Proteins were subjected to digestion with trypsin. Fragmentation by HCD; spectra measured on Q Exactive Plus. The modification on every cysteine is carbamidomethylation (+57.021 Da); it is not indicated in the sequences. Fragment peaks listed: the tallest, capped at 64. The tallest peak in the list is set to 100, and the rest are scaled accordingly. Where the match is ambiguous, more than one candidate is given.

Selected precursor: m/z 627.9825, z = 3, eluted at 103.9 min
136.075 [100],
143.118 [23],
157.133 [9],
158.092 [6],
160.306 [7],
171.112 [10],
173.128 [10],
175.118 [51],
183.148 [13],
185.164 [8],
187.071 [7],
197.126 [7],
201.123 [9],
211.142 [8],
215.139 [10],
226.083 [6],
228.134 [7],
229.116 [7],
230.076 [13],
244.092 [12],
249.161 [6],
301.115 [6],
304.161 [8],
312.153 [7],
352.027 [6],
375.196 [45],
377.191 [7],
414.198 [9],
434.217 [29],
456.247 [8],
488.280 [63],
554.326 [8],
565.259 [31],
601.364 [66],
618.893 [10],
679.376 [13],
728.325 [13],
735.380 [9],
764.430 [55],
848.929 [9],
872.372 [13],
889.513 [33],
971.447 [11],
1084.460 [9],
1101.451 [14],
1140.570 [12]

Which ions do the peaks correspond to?
m/z 175.118: y1
m/z 304.161: y2
m/z 375.196: y3
m/z 488.280: y4
m/z 601.364: y5
m/z 764.430: y6
m/z 456.247: y7++
m/z 1140.570: y9
m/z 244.092: b2
m/z 301.115: b3
m/z 414.198: b4
m/z 971.447: b9
m/z 158.092: y1-NH3
m/z 226.083: b2-H2O
m/z 143.118: internal GL-CO
m/z 171.112: internal GL
m/z 187.071: internal EG
m/z 197.126: internal TL-H2O
m/z 215.139: internal TL
m/z 228.134: internal LN
m/z 230.076: internal ND
m/z 136.075: immonium Y

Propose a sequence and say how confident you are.
#1 NEGLNTLNDFYLLAER 99%

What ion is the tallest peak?
The signal at m/z 136.075 corresponds to immonium Y, namely the immonium ion of tyrosine.